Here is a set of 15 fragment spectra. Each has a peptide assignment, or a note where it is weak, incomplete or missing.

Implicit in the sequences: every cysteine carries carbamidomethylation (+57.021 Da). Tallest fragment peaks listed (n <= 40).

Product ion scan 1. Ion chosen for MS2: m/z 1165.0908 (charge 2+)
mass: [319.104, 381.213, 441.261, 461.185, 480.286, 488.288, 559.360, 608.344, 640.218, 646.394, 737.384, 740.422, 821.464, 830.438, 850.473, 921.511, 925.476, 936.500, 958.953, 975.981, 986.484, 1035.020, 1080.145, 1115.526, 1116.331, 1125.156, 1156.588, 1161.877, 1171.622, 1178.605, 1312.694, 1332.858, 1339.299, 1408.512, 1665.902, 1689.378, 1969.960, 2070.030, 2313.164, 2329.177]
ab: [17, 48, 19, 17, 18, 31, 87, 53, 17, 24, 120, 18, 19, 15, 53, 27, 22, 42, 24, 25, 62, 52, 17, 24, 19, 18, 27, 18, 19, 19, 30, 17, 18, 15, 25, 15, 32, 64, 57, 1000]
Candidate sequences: {"LFVGGLSFDTNEQALEQVFSK": "99%"}
PTMs: none | Calculated monoisotopic mass: 2328.1638 Da | Species: Mus musculus | Residues the ladder does not order: L1-F2, G4-F8, T10-N11, E12-Q13, F19-K21
Peak identities: 2329.177 precursor | 737.384 y6 | 608.344 y5 | 850.473 y7 | 1035.020 y19(2+) | 381.213 y3 | 936.500 b9 | 1969.960 y18 | 1156.588 precursor-17(2+) | 921.511 y8 | 1178.605 y10 | 821.464 b8 | 480.286 y4

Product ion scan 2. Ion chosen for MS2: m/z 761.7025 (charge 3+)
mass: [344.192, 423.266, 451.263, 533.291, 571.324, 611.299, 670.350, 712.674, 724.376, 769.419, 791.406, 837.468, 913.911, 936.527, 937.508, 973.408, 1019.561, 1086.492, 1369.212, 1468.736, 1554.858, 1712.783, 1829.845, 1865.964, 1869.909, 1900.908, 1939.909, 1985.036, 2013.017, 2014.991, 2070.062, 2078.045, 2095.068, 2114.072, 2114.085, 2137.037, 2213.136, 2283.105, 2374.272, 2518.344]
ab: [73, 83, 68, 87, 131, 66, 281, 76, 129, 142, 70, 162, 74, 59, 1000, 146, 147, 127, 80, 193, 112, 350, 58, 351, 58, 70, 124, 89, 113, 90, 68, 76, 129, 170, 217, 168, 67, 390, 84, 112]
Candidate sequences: {"FPVLNPATEEVICHVEEGDK": "90%"}
PTMs: only the fixed ones | Calculated monoisotopic mass: 2282.0889 Da | Residues the ladder does not order: F1-V3, P6-V11, C13-K20
Peak identities: 2283.105 precursor | 1712.783 y15 | 973.408 y8 | 571.324 b5 | 1086.492 y9 | 1939.909 y17 | 913.911 y16(2+)

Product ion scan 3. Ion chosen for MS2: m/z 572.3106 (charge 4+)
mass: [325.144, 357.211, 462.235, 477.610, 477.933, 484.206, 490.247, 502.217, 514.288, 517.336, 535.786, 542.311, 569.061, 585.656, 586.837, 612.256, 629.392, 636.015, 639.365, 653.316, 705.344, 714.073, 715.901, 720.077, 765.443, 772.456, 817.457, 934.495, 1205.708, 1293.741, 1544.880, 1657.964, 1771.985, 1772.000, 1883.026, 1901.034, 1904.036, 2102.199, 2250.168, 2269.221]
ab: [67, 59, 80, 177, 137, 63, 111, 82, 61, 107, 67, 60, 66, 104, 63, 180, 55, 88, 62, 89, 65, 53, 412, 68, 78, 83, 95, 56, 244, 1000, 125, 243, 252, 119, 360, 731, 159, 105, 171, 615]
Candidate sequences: {"QGSIEDLLHSQVTLHSIRPR": "90%"}
PTMs: none | Calculated monoisotopic mass: 2285.2240 Da | Species: Mus musculus | Residues the ladder does not order: Q1-I4, D6-L7, S10-L14, H15-R20
Peak identities: 1293.741 y11 | 1901.034 y16 | 715.901 y12(2+) | 1883.026 y16-18 | 612.256 b6-18 | 477.610 y12(3+) | 1772.000 y15 | 772.456 y13(2+) | 765.443 y6

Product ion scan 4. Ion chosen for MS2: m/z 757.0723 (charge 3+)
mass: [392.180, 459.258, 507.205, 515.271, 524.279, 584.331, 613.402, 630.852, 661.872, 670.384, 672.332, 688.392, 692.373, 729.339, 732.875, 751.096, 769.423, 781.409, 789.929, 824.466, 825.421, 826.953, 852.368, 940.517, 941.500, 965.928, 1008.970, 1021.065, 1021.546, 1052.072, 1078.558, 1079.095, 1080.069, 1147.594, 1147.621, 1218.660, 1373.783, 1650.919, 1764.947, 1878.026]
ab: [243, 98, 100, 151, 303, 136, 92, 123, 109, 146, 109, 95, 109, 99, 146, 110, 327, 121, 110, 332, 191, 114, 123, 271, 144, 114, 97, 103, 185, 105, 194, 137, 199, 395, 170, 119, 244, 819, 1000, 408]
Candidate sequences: {"LDYLDLYLIHWPQGLQPGK": "90%"}
PTMs: none | Calculated monoisotopic mass: 2268.1943 Da | Species: Mus musculus | Residues the ladder does not order: D5-Y7, H10-W11, P12-K19
Peak identities: 1764.947 y15 | 1878.026 y16 | 1147.594 y10 | 824.466 y8 | 1373.783 y12 | 392.180 b3 | 1078.558 y18(2+) | 630.852 y11(2+) | 1021.065 y17(2+)

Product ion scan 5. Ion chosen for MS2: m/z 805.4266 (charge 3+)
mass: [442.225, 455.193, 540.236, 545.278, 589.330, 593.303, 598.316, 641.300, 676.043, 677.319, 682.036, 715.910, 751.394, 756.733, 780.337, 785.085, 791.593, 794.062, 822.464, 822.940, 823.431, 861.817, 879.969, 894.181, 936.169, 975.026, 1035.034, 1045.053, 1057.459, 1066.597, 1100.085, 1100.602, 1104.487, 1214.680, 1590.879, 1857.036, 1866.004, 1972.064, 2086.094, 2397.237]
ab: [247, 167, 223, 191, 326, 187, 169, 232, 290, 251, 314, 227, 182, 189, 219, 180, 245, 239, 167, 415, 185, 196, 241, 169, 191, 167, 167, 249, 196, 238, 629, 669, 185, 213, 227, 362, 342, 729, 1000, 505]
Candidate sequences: {"NTLNDVLFFHFLQHVTNLNK": "90%"}
PTMs: none | Calculated monoisotopic mass: 2413.2543 Da | Species: Mus musculus | Residues the ladder does not order: N1-T2, V6-L7, F8-F11, L12-V15, T16-K20
Peak identities: 2086.094 y17 | 1972.064 y16 | 1100.085 y18(2+) | 822.940 y13(2+) | 1857.036 y15 | 589.330 y5 | 1066.597 y9 | 540.236 b5-18 | 1035.034 y17-17(2+)

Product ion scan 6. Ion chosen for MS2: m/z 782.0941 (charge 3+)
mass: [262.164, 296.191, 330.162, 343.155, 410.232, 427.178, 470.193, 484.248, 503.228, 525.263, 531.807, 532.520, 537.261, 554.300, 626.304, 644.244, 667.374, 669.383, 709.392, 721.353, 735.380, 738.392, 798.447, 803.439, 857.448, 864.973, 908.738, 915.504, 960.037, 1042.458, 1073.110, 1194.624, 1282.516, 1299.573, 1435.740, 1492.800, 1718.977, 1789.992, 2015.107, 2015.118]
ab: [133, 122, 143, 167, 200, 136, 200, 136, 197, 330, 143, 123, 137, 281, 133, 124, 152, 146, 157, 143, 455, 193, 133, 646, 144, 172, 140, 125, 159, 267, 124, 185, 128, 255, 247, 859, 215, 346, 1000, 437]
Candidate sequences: {"SLEPQALLGLQNLYHLHLER": "90%"}
PTMs: none | Calculated monoisotopic mass: 2343.2699 Da | Residues the ladder does not order: S1-E3, P4-Q5, L10-Q11, N12-L13, Y14-H15, H17-R20
Peak identities: 1492.800 y12 | 803.439 y13(2+) | 2015.118 y17 | 1789.992 y15 | 554.300 y4 | 1435.740 y11 | 1718.977 y14 | 738.392 y12-17(2+) | 1194.624 y9 | 709.392 y11-18(2+) | 667.374 y5 | 330.162 b3 | 537.261 b5-18 | 484.248 y7(2+) | 626.304 b6

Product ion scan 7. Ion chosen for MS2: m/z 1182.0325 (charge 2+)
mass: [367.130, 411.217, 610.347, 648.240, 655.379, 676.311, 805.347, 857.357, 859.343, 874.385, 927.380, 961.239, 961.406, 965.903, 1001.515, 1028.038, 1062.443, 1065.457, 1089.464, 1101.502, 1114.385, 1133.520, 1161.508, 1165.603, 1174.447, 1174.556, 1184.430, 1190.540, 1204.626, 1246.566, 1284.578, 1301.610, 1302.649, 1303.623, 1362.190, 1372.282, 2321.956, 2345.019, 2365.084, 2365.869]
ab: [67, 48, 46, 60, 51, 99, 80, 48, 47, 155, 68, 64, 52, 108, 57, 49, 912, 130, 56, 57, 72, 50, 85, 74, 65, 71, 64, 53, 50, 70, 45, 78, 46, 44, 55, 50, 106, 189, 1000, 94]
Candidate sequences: {"DSSEEVNLSQIVPCEPSSEEK": "90%"}
PTMs: only the fixed ones | Calculated monoisotopic mass: 2362.0482 Da | Species: Mus musculus | Residues the ladder does not order: D1-L8, P13-C14, P16-K21
Peak identities: 1062.443 y9 | 874.385 b8 | 676.311 y6 | 1161.508 y10 | 805.347 y7 | 1301.610 b12 | 1089.464 b10 | 961.406 b9 | 857.357 b8-17 | 1284.578 b12-17

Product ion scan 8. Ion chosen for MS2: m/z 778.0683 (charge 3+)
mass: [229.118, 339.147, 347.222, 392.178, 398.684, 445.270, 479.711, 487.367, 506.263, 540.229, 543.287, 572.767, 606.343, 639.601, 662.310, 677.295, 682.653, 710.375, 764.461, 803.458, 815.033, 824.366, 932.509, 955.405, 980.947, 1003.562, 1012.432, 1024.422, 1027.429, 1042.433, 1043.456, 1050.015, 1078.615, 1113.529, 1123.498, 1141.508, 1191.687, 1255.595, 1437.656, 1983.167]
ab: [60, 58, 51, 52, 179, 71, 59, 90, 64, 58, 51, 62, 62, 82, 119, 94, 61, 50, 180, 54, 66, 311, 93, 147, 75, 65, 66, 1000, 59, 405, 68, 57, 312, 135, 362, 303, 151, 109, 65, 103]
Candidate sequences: {"HVTHSDFMSVLSNIDYILIK": "90%"}
PTMs: none | Calculated monoisotopic mass: 2331.1933 Da | Species: Mus musculus | Residues the ladder does not order: H1-D6, S12-I14, D15-K20
Peak identities: 1024.422 b9-18 | 1042.433 b9 | 1123.498 b10-18 | 1078.615 y9 | 824.366 b7 | 1141.508 b10 | 764.461 y6 | 1191.687 y10 | 955.405 b8 | 662.310 b12-18(2+) | 677.295 b6 | 1437.656 b13-18 | 229.118 b4-18(2+) | 339.147 b6(2+) | 392.178 int. IDY

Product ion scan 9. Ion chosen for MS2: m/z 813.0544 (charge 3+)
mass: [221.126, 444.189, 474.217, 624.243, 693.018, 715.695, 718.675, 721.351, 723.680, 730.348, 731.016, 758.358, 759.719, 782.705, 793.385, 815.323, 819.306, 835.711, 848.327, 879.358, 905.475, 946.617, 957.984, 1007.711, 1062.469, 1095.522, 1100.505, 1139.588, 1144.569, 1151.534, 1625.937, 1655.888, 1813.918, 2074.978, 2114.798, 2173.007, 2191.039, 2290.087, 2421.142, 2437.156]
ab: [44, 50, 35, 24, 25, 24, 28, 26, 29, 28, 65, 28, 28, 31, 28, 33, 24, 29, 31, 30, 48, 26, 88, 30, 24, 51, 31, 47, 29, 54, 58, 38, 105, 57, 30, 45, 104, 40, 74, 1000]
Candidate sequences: {"FTNCTCCIIKPHAISEGMLGK": "90%"}
PTMs: only the fixed ones | Calculated monoisotopic mass: 2436.1422 Da | Species: Mus musculus | Residues the ladder does not order: C6-K10, P11-H12, A13-I14, S15-K21
Peak identities: 2437.156 precursor | 1813.918 y16 | 957.984 y17(2+) | 2074.978 y18 | 905.475 y9 | 1139.588 y11 | 221.126 a2 | 2290.087 y20 | 730.348 y19(3+) | 721.351 y7 | 624.243 b5

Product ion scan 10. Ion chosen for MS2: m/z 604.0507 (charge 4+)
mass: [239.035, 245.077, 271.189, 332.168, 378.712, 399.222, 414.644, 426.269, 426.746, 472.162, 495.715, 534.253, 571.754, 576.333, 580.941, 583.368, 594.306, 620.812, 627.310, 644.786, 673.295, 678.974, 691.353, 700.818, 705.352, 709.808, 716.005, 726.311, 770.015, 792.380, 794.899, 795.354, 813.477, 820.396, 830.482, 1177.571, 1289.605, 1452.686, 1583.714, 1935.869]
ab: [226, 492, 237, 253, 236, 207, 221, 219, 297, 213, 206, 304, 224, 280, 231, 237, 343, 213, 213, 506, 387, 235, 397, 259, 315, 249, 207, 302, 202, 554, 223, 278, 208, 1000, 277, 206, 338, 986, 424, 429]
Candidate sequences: {"KKPDITFMFQDEIEDCLRK": "90%"}
PTMs: only the fixed ones | Calculated monoisotopic mass: 2412.1818 Da | Species: Mus musculus | Residues the ladder does not order: K1-F7, F9-Q10, D11-I13, C16-K19
Peak identities: 820.396 y6 | 1452.686 y11 | 644.786 y10-17(2+) | 1583.714 y12 | 691.353 y5 | 576.333 y4 | 830.482 b7 | 1177.571 y9

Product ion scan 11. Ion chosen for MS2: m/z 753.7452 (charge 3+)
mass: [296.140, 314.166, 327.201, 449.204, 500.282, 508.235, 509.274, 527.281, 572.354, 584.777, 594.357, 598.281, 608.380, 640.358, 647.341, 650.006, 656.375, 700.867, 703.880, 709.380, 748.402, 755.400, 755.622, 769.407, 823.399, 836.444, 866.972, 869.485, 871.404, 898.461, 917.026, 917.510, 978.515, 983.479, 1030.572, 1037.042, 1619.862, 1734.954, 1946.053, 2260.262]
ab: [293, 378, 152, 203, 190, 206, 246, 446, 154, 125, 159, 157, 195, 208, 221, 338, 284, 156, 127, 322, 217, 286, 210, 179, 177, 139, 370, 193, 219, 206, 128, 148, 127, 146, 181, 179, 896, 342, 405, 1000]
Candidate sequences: {"EALNVINVIDQLPKPCPNPK": "90%"}
PTMs: only the fixed ones | Calculated monoisotopic mass: 2258.2093 Da | Species: Mus musculus | Residues the ladder does not order: E1-L3, N4-V5, N7-V8, D10-K20
Peak identities: 1619.862 y14 | 527.281 b5 | 1946.053 y17 | 314.166 b3 | 866.972 y15(2+) | 509.274 b5-18 | 647.341 y11(2+) | 640.358 b6 | 823.399 y7-17 | 327.201 int. LNV | 836.444 b8-17 | 703.880 y12(2+)

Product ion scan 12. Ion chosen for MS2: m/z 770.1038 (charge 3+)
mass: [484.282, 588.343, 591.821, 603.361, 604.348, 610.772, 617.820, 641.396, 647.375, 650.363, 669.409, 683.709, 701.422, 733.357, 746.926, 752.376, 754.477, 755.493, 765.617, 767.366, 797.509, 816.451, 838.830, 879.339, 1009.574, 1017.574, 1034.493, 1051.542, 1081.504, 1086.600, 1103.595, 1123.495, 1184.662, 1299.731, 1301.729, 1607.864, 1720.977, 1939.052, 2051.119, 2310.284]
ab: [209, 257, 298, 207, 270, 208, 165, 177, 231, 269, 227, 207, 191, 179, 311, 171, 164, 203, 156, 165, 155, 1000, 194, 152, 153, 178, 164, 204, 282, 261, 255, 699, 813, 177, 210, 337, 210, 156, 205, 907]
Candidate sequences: {"KLQWIKPDPVSTVDIQVVSR": "90%"}
PTMs: none | Calculated monoisotopic mass: 2307.2951 Da | Species: Mus musculus | Residues the ladder does not order: K1-Q3, W4-I5, P7-D8, P9-V10, S11-V13, Q16-R20
Peak identities: 816.451 y7 | 1184.662 y11-18 | 1607.864 b14 | 746.926 b13(2+) | 650.363 y12(2+) | 588.343 y5 | 1103.595 y10 | 669.409 b5 | 1720.977 b15 | 603.361 b10(2+) | 701.422 y6 | 1299.731 y12 | 1939.052 y17 | 797.509 b6 | 1009.574 b8

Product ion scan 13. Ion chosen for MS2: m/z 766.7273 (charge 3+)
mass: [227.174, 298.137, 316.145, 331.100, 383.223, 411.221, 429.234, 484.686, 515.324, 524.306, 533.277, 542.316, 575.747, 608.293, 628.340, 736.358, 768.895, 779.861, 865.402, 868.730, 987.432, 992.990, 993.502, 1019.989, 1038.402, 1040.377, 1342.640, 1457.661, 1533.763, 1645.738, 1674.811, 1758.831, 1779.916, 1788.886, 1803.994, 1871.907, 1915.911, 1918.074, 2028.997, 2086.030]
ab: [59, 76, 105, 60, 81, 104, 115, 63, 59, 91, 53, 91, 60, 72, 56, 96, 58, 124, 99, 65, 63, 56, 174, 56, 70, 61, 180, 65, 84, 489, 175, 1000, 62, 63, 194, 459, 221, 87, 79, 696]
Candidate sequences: {"LVGLENNSAHATLIESVLM[Oxidation]DR": "90%"}
PTMs: oxidation on M19 | Calculated monoisotopic mass: 2297.1685 Da | Species: Mus musculus | Residues the ladder does not order: L1-V2, E5-I14, S16-R21
Peak identities: 2086.030 y19 | 1915.911 y17 | 429.234 int. IESV | 865.402 y7 | 736.358 y6 | 2028.997 y18

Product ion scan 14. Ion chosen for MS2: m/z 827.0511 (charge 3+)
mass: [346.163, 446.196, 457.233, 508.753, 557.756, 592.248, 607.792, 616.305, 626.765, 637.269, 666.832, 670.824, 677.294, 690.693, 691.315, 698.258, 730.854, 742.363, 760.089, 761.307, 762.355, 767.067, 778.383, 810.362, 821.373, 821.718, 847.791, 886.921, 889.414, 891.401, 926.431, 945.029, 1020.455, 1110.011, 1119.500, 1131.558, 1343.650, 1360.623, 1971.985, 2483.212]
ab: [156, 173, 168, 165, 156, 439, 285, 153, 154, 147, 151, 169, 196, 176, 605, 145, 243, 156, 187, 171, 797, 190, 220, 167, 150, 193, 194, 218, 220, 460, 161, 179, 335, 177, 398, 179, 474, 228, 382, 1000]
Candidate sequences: {"KMDADLSQLQTEVEEAVQECR": "90%"}
PTMs: only the fixed ones | Calculated monoisotopic mass: 2478.1367 Da | Species: Mus musculus | Residues the ladder does not order: K1-Q8, L9-T11, Q18-R21
Peak identities: 762.355 y6 | 691.315 y5 | 891.401 y7 | 592.248 y4 | 1119.500 y9 | 1020.455 y8 | 607.792 b11-17(2+) | 1360.623 b12 | 889.414 b8 | 446.196 y7(2+) | 346.163 y5(2+) | 616.305 b11(2+) | 821.373 precursor-17(3+)

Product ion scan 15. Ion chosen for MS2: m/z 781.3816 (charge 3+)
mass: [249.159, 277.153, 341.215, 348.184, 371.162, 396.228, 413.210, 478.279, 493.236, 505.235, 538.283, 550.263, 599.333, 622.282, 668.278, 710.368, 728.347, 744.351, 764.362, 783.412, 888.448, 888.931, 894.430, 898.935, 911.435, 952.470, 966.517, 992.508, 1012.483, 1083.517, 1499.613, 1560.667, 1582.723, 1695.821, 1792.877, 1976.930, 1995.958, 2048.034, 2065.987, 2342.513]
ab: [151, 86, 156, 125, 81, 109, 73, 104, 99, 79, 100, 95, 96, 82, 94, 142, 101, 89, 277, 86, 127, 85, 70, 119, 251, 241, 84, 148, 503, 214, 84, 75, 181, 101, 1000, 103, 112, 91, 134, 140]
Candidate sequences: {"[Acetyl]-LYLEDYLEMIEQLPM[Oxidation]DLR": "75%"}
Peak identities: 1792.877 b14 | 1012.483 y16(2+) | 952.470 b7 | 1582.723 b12 | 888.448 y7 | 1695.821 b13 | 550.263 y4

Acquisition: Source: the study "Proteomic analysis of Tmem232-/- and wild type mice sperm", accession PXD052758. Species sampled: Mus musculus. Proteins were digested with trypsin. Spectra from timsTOF Pro. Processing: isotope clusters collapsed and converted to charge 1; other peaks left as measured.